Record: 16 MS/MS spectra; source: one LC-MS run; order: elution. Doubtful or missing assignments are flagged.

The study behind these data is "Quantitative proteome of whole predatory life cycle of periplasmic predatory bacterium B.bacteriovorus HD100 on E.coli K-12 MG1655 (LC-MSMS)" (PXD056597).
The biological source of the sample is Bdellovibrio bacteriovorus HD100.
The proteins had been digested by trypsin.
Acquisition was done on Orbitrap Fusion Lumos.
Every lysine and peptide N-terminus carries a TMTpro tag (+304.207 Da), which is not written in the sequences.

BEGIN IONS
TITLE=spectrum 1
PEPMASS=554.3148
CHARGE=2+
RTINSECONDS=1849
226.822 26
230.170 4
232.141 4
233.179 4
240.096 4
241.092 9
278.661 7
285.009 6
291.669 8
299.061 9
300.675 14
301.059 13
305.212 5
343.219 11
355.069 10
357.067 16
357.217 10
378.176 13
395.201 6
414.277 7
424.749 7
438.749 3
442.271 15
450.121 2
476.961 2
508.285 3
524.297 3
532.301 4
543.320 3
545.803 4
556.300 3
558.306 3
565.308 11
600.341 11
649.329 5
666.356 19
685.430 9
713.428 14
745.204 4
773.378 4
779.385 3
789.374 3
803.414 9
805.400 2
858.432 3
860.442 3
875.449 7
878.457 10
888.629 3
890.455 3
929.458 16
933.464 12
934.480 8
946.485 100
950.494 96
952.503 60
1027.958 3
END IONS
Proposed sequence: HTGLYGR 99%
Fragment ions: 232.141 y2, 395.201 y3, 508.285 y4, 565.308 y5, 666.356 y6, 442.271 b1, 543.320 b2, 600.341 b3, 713.428 b4, 357.217 b4(2+), 438.749 b5(2+), 378.176 y3-NH3, 649.329 y6-NH3, 414.277 a1, 685.430 a4, 545.803 p-NH3(2+), 305.212 whole tag

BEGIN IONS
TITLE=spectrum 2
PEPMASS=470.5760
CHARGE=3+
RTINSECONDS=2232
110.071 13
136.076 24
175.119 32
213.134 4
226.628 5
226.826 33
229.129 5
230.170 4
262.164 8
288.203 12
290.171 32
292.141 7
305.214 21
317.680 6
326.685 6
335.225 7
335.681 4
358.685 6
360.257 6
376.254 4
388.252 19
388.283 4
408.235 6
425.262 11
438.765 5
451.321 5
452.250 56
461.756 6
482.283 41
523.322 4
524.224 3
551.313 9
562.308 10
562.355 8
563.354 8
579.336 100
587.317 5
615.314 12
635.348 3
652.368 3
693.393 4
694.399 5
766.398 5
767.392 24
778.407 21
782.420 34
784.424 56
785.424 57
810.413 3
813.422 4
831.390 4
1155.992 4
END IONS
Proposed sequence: M[+15.9949]YTDPGHIR 99%
Fragment ions: 175.119 y1, 288.203 y2, 425.262 y3, 213.134 y3(2+), 482.283 y4, 579.336 y5, 290.171 y5(2+), 452.250 b1, 615.314 b2, 831.390 b4, 408.235 y3-NH3, 562.308 y5-NH3, 551.313 b2-CH4SO, 767.392 b4-CH4SO, 587.317 a2, 292.141 int. PGH, 110.071 imm(H), 136.076 imm(Y), 305.214 whole tag

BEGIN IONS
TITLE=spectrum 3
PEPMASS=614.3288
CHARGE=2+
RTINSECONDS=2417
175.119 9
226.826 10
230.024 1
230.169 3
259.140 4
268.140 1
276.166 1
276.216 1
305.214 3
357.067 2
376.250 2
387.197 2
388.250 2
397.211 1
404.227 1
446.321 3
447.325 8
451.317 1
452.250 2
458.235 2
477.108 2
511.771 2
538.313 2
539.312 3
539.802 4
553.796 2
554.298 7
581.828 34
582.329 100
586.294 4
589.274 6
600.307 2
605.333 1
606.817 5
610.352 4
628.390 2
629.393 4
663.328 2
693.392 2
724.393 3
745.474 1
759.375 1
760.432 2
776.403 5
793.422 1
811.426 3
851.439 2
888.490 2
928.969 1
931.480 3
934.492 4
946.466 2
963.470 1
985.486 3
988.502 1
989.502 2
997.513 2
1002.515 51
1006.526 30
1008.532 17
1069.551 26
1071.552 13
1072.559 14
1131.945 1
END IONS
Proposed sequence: M[+15.9949]IQMQTR 90%
Fragment ions: 175.119 y1, 276.166 y2, 404.227 y3, 268.140 y4(2+), 663.328 y5, 776.403 y6, 452.250 b1, 693.392 b3, 259.140 y2-NH3, 387.197 y3-NH3, 759.375 y6-NH3, 629.393 b3-CH4SO, 760.432 b4-CH4SO, 888.490 b5-CH4SO, 934.492 b5-H2O, 582.329 p-CH4SO(2+), 605.333 p-H2O(2+), 305.214 whole tag

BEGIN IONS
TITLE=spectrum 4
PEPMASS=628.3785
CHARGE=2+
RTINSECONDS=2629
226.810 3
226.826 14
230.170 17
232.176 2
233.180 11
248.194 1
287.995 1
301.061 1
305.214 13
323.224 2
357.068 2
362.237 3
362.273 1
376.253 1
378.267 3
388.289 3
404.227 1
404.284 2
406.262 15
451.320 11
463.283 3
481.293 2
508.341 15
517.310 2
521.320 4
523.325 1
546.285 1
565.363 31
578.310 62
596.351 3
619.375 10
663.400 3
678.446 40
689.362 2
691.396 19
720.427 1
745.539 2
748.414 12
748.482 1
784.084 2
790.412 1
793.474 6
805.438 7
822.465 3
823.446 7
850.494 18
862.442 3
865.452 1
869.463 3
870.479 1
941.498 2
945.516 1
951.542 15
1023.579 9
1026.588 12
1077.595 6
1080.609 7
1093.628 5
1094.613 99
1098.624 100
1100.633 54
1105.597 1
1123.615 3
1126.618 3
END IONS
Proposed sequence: TGDLGGK 99%
Fragment ions: 451.320 y1, 508.341 y2, 565.363 y3, 678.446 y4, 793.474 y5, 850.494 y6, 406.262 b1, 463.283 b2, 578.310 b3, 691.396 b4, 748.414 b5, 805.438 b6, 378.267 a1, 663.400 a4, 619.375 p-H2O(2+), 305.214 whole tag

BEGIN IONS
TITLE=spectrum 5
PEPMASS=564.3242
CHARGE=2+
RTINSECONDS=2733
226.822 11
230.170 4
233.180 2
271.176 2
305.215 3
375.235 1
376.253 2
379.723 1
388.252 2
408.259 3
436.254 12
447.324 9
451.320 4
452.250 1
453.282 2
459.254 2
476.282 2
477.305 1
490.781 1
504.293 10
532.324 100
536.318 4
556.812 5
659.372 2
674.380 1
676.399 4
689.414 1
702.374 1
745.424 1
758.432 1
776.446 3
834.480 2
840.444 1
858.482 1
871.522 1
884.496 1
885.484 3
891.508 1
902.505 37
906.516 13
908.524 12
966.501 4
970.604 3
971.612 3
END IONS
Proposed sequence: M[+15.9949]ISTSLR 90%
Fragment ions: 375.235 y3, 476.282 y4, 676.399 y6, 452.250 b1, 840.444 b5, 271.176 y2-NH3, 459.254 y4-NH3, 659.372 y6-NH3, 689.414 b4-CH4SO, 776.446 b5-CH4SO, 532.324 p-CH4SO(2+), 305.215 whole tag

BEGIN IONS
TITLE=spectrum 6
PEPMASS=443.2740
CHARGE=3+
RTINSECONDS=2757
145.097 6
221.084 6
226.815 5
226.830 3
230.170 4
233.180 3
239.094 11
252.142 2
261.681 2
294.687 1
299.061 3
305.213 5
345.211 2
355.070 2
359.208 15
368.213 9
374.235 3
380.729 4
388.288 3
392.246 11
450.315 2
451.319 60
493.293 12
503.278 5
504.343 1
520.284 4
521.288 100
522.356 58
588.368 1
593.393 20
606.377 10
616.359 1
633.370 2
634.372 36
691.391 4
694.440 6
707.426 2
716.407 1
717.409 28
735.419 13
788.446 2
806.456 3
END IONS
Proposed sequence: SEITAAK 99%
Fragment ions: 451.319 y1, 522.356 y2, 261.681 y2(2+), 593.393 y3, 694.440 y4, 392.246 b1, 521.288 b2, 634.372 b3, 735.419 b4, 806.456 b5, 504.343 y2-H2O, 503.278 b2-H2O, 616.359 b3-H2O, 717.409 b4-H2O, 788.446 b5-H2O, 493.293 a2, 606.377 a3, 707.426 a4, 305.213 whole tag

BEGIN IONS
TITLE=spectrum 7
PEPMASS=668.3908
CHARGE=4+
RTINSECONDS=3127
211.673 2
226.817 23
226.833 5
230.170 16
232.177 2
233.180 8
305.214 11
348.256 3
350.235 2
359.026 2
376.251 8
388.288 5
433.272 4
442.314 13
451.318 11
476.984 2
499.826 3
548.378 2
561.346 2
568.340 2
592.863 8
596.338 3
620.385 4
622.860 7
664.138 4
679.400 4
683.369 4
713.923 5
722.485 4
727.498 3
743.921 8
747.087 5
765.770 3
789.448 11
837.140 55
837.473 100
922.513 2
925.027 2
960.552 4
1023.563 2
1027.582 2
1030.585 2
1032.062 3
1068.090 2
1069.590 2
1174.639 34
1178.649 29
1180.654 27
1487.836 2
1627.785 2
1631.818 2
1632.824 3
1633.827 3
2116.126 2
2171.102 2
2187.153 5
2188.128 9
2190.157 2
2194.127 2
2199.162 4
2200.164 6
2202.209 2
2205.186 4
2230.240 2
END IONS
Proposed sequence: AGYSEKLEGEDKK 99%
Fragment ions: 451.318 y1, 442.314 y2(2+), 499.826 y3(2+), 592.863 y5(2+), 713.923 y7(2+), 620.385 y8(3+), 765.770 y12(3+), 376.251 b1, 433.272 b2, 596.338 b3, 683.369 b4, 622.860 b6(2+), 679.400 b7(2+), 743.921 b8(2+), 2202.209 b12-H2O, 348.256 a1, 568.340 a3, 664.138 p-NH3(4+), 305.214 whole tag

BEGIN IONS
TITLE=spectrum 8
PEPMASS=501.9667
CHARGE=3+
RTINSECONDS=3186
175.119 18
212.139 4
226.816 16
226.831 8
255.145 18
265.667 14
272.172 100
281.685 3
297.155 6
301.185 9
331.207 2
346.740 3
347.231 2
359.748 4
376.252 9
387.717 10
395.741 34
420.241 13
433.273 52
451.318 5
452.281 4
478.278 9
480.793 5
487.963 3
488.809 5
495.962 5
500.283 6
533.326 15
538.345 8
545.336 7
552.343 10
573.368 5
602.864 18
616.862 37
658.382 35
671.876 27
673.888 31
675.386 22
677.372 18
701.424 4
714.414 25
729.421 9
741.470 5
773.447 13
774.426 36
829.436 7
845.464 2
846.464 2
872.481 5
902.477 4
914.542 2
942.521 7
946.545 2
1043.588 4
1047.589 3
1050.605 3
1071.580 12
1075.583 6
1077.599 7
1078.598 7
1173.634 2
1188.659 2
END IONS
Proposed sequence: TRIDLTVEPR 99%
Fragment ions: 175.119 y1, 272.172 y2, 500.283 y4, 714.414 y6, 829.436 y7, 942.521 y8, 281.685 b2(2+), 395.741 b4(2+), 452.281 b5(2+), 552.343 b7(2+), 616.862 b8(2+), 255.145 y2-NH3, 545.336 b2-NH3, 773.447 b4-NH3, 495.962 p-H2O(3+)
Probable co-eluting peptide: AGPAGAPAQFGVR/3 at m/z 501.62, with 331.207 y3, 433.273 b2, 478.278 y4, 658.382 b5, 677.372 y6, 729.421 b6, 774.426 y7, 845.464 y8

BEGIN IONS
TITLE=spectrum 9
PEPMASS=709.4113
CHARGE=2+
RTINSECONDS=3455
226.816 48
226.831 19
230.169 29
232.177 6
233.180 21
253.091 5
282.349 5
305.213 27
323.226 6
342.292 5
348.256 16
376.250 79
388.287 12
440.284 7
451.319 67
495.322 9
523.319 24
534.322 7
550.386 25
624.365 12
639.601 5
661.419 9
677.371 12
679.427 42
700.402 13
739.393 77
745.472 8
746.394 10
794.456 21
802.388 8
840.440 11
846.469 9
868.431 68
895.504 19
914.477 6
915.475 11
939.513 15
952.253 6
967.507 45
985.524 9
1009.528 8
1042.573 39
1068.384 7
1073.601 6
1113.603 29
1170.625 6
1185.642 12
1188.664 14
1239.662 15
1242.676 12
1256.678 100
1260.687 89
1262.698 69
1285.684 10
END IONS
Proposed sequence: AFTDEVK 99%
Fragment ions: 451.319 y1, 550.386 y2, 679.427 y3, 794.456 y4, 895.504 y5, 1042.573 y6, 376.250 b1, 523.319 b2, 624.365 b3, 739.393 b4, 868.431 b5, 967.507 b6, 661.419 y3-H2O, 348.256 a1, 495.322 a2, 840.440 a5, 939.513 a6, 700.402 p-H2O(2+), 305.213 whole tag

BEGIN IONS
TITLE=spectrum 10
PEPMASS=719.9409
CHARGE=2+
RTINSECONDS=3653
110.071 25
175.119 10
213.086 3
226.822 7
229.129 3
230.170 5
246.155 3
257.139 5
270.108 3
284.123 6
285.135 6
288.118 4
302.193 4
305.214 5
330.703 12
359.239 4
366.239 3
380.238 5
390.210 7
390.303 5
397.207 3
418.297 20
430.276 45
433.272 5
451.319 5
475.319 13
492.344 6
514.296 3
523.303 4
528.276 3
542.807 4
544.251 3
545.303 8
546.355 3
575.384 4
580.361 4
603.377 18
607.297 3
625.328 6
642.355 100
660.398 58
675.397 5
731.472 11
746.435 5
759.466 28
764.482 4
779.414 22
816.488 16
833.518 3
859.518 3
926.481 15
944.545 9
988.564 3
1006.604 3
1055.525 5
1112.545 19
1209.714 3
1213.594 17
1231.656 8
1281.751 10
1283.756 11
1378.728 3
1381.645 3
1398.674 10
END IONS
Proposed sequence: QLEALEK 45% / QIEAIEK 45%
I/L variants: identical fragment masses.
Fragment ions, assuming the first: 451.319 y1, 580.361 y2, 764.482 y4, 1006.604 y6, 433.272 b1, 546.355 b2, 675.397 b3, 746.435 b4, 859.518 b5, 988.564 b6, 305.214 whole tag
Probable co-eluting peptide: LGQGVGQTGEFHPDALAR/3 at m/z 719.72, with 175.119 y1, 246.155 y2, 359.239 y3, 430.276 y4, 475.319 b2, 545.303 y5, 603.377 b3, 642.355 y6, 660.398 b4, 759.466 b5, 779.414 y7, 816.488 b6, 926.481 y8, 944.545 b7, 1055.525 y9, 1112.545 y10, 1213.594 y11, 1231.656 b10, 1378.728 b11, 1398.674 y13

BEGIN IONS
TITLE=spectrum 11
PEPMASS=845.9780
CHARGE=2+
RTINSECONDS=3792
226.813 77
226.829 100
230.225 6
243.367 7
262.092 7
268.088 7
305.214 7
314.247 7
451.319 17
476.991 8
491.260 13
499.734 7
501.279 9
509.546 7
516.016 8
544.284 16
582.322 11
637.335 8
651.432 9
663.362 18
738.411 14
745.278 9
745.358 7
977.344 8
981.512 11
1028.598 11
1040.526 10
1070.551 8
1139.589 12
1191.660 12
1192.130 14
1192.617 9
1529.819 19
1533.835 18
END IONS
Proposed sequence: SGVDFTEVTK 90%
Fragment ions: 451.319 y1, 651.432 y3, 1028.598 y6, 663.362 b4, 1040.526 b7, 1139.589 b8, 305.214 whole tag

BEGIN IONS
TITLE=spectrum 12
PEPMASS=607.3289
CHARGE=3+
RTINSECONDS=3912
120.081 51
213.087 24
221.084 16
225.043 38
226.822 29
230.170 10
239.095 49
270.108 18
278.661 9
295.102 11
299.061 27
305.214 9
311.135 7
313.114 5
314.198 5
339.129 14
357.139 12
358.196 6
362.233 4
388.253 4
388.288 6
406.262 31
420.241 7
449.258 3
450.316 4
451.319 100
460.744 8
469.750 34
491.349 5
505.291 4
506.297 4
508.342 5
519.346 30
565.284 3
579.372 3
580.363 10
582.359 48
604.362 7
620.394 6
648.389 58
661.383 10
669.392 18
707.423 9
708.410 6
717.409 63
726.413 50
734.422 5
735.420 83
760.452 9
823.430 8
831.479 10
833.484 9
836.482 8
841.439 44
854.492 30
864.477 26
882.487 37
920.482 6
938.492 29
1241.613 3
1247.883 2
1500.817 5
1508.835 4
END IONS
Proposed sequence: TIESFPDGSMK 99%
Fragment ions: 451.319 y1, 582.359 y2, 669.392 y3, 726.413 y4, 841.439 y5, 938.492 y6, 469.750 y6(2+), 406.262 b1, 519.346 b2, 648.389 b3, 735.420 b4, 882.487 b5, 823.430 y5-H2O, 920.482 y6-H2O, 460.744 y6-H2O(2+), 717.409 b4-H2O, 864.477 b5-H2O, 491.349 a2, 620.394 a3, 707.423 a4, 854.492 a5, 213.087 int. PD, 270.108 int. PDG, 357.139 int. PDGS, 120.081 imm(F), 305.214 whole tag

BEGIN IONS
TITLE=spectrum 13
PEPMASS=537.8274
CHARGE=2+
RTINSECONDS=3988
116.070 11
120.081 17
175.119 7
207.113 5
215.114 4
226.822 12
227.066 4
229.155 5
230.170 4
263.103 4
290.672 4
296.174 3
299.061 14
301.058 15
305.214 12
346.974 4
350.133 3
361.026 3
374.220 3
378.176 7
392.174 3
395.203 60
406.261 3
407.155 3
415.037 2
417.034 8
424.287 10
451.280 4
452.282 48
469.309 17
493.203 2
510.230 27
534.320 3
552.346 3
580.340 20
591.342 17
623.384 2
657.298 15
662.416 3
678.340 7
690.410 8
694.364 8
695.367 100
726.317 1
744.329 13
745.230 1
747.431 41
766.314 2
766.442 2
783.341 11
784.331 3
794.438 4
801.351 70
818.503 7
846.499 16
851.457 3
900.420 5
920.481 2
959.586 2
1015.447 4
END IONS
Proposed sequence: TQGVGVLP 90%
Fragment ions: 116.070 y1, 229.155 y2, 406.261 b1, 534.320 b2, 591.342 b3, 690.410 b4, 747.431 b5, 846.499 b6, 959.586 b7, 662.416 a4, 818.503 a6, 305.214 whole tag

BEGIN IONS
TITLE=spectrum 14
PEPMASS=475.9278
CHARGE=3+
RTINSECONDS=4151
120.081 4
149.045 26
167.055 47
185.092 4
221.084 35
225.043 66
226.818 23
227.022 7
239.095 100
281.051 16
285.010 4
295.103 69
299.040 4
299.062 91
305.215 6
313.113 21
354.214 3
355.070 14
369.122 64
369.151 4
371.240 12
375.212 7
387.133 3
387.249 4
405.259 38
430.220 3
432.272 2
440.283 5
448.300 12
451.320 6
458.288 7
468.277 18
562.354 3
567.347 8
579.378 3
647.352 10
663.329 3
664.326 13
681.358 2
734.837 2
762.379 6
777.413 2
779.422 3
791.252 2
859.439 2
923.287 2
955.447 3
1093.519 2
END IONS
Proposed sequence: YVPDFEPVR 90%
Fragment ions: 371.240 y3, 647.352 y5, 762.379 y6, 859.439 y7, 430.220 y7(2+), 468.277 b1, 567.347 b2, 779.422 b4, 354.214 y3-NH3, 440.283 a1, 120.081 imm(F), 305.215 whole tag

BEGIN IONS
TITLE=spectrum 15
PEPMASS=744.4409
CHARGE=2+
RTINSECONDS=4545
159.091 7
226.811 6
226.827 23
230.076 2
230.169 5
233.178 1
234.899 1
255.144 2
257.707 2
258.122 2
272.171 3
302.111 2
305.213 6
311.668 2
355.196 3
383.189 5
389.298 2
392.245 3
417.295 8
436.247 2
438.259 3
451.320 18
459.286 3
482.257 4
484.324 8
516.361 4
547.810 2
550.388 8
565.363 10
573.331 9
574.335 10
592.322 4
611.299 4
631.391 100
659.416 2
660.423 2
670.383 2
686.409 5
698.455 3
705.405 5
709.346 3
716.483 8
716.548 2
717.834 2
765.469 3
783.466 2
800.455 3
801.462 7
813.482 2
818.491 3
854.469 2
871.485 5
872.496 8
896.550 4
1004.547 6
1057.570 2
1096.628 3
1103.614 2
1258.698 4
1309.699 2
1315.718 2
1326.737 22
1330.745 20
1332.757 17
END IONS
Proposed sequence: SAEIIGEVLPR 90%
Fragment ions: 272.171 y2, 484.324 y4, 670.383 y6, 783.466 y7, 896.550 y8, 1096.628 y10, 392.245 b1, 592.322 b3, 705.405 b4, 818.491 b5, 1004.547 b7, 1103.614 b8, 255.144 y2-NH3, 305.213 whole tag

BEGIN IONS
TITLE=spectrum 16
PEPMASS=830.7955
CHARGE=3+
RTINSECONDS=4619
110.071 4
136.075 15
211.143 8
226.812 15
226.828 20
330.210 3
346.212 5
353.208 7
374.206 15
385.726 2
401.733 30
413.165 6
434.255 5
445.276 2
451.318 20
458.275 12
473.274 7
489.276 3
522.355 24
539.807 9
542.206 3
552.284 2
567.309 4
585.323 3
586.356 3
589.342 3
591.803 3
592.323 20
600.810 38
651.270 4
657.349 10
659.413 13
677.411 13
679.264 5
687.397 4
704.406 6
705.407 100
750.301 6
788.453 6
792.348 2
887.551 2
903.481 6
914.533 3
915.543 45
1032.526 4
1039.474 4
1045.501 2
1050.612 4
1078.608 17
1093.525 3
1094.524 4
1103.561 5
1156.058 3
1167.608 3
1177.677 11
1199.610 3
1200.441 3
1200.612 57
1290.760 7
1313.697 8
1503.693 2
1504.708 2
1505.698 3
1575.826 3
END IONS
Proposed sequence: ETGIPLYVLPAEDEHAK 99%
Fragment ions: 451.318 y1, 522.355 y2, 659.413 y3, 330.210 y3(2+), 788.453 y4, 903.481 y5, 1032.526 y6, 1103.561 y7, 552.284 y7(2+), 1200.612 y8, 600.810 y8(2+), 1313.697 y9, 657.349 y9(2+), 1575.826 y11, 434.255 b1, 592.323 b3, 705.407 b4, 915.543 b6, 1078.608 b7, 1177.677 b8, 1290.760 b9, 385.726 y4-H2O(2+), 591.803 y8-H2O(2+), 687.397 b4-H2O, 677.411 a4, 887.551 a6, 1050.612 a7, 211.143 int. IP, 374.206 int. PLY, 413.165 int. PAED, 473.274 int. PLYV, 542.206 int. PAEDE, 586.356 int. PLYVL, 679.264 int. PAEDEH, 110.071 imm(H), 136.075 imm(Y)